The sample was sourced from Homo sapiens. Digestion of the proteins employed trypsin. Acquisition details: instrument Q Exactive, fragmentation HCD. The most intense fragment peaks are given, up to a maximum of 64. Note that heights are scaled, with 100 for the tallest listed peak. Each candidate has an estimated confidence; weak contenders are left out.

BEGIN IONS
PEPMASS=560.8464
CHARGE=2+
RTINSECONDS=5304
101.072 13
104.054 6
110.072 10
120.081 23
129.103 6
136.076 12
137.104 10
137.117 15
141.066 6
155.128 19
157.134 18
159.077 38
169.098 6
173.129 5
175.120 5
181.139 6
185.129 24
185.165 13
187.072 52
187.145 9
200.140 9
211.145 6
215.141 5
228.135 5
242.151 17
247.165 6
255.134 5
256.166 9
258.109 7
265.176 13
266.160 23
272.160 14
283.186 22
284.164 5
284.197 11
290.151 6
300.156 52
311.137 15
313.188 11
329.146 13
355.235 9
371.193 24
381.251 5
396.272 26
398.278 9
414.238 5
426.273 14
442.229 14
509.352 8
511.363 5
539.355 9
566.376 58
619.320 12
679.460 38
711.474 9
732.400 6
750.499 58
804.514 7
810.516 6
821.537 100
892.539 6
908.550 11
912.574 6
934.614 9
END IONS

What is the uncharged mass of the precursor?
M = (m/z − 1.00728) × 2 = 1119.678 Da.

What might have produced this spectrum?
DAIAALGLLQK(+8) - very high, 99%

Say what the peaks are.
155.128 [y1+], 283.186 [y2+], 396.272 [y3+], 509.352 [y4+], 566.376 [y5+], 679.460 [y6+], 750.499 [y7+], 821.537 [y8+], 934.614 [y9+], 187.072 [b2+], 300.156 [b3+], 371.193 [b4+], 442.229 [b5+], 137.117 [y1-H2O+], 265.176 [y2-H2O+], 266.160 [y2-NH3+], 804.514 [y8-NH3+], 159.077 [a2+], 272.160 [a3+], 414.238 [a5+], 157.134 [int(AI-CO)], 185.129 [int(AI)], 242.151 [int(LQ)], 256.166 [int(AIA)], 284.197 [int(LGL)], 313.188 [int(AALG)], 355.235 [int(LLQ)], 101.072 [imm. Q]

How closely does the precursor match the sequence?
Compared with the calculated m/z (560.8444), the error amounts to +3.5 ppm.

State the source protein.
CCR4-NOT transcription complex subunit 1 (CNOT1, A5YKK6), residues 1654 to 1664.